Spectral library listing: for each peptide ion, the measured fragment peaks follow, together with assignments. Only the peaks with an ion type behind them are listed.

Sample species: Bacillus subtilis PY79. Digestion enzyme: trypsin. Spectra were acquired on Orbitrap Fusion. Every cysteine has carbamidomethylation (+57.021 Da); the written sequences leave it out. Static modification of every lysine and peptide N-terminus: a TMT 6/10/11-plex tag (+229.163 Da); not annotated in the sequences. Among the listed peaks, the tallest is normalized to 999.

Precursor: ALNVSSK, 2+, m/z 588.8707
(230.171 : 568) (tag ion),
(273.213 : 97) (a1+),
(301.208 : 193) (b1+),
(376.276 : 140) (y1+),
(414.292 : 112) (b2+),
(463.309 : 78) (y2+),
(500.340 : 62) (a3+),
(528.336 : 232) (b3+),
(550.341 : 180) (y3+),
(580.360 : 53) (parent-NH3++),
(599.410 : 90) (a4+),
(627.404 : 107) (b4+),
(649.409 : 60) (y4+),
(714.437 : 64) (b5+),
(763.454 : 117) (y5+),
(876.536 : 111) (y6+),
(1176.736 : 999) (parent+)
Probability correct: 99%

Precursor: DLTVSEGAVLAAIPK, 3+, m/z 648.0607
(230.171 : 435) (tag ion),
(376.277 : 486) (y1+),
(473.330 : 999) (y2+),
(559.334 : 82) (b3+),
(658.406 : 277) (b4+),
(727.422 : 127) (b5-H2O+),
(745.433 : 115) (b5+),
(856.465 : 135) (b6-H2O+),
(874.476 : 91) (b6+),
(931.497 : 713) (b7+),
(1002.534 : 757) (b8+),
(1101.603 : 247) (b9+)
Probability correct: 99%

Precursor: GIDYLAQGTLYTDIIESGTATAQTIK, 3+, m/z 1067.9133
(136.076 : 142) (immonium Y),
(200.103 : 74) (internal AQ),
(230.171 : 160) (tag ion),
(362.135 : 47) (internal YTD-H2O),
(376.277 : 449) (y1+),
(380.146 : 77) (internal YTD),
(400.277 : 52) (b2+),
(489.361 : 237) (y2+),
(515.304 : 359) (b3+),
(590.409 : 266) (y3+),
(678.368 : 448) (b4+),
(701.444 : 70) (y4-NH3+),
(718.469 : 210) (y4+),
(763.458 : 91) (a5+),
(789.505 : 209) (y5+),
(791.453 : 899) (b5+),
(862.490 : 999) (b6+),
(890.553 : 284) (y6+),
(961.589 : 91) (y7+),
(990.549 : 480) (b7+),
(1047.570 : 384) (b8+),
(1062.641 : 68) (y8+),
(1119.660 : 103) (y9+),
(1130.606 : 512) (b9-H2O+),
(1148.617 : 510) (b9+),
(1188.679 : 60) (y10-H2O+),
(1206.694 : 105) (y10+),
(1243.693 : 210) (b10-H2O+),
(1261.701 : 193) (b10+),
(1317.728 : 64) (y11-H2O+),
(1335.735 : 91) (y11+),
(1640.832 : 47) (b13+)
Probability correct: 99%

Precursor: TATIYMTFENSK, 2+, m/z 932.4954
(230.171 : 999) (tag ion),
(303.224 : 125) (a1+),
(331.219 : 303) (b1+),
(374.261 : 91) (a2+),
(376.277 : 342) (y1+),
(402.256 : 280) (b2+),
(463.309 : 134) (y2+),
(475.309 : 124) (a3+),
(485.293 : 116) (b3-H2O+),
(503.304 : 618) (b3+),
(577.352 : 130) (y3+),
(588.392 : 149) (a4+),
(598.377 : 139) (b4-H2O+),
(616.388 : 318) (b4+),
(706.395 : 141) (y4+),
(751.457 : 93) (a5+),
(779.452 : 353) (b5+),
(853.463 : 133) (y5+),
(910.490 : 188) (b6+),
(954.510 : 143) (y6+),
(1011.540 : 98) (b7+),
(1248.614 : 142) (y8+)
Probability correct: 90%

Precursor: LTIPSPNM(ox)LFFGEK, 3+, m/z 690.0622
(120.081 : 479) (immonium F),
(230.171 : 999) (tag ion),
(343.255 : 219) (b1+),
(376.277 : 831) (y1+),
(444.304 : 570) (b2+),
(505.320 : 239) (y2+),
(529.393 : 153) (a3+),
(557.388 : 900) (b3+),
(562.342 : 670) (y3+),
(709.411 : 754) (y4+),
(723.463 : 189) (b5-H2O+),
(741.473 : 529) (b5+),
(856.478 : 309) (y5+),
(969.563 : 161) (y6+)
Probability correct: 90%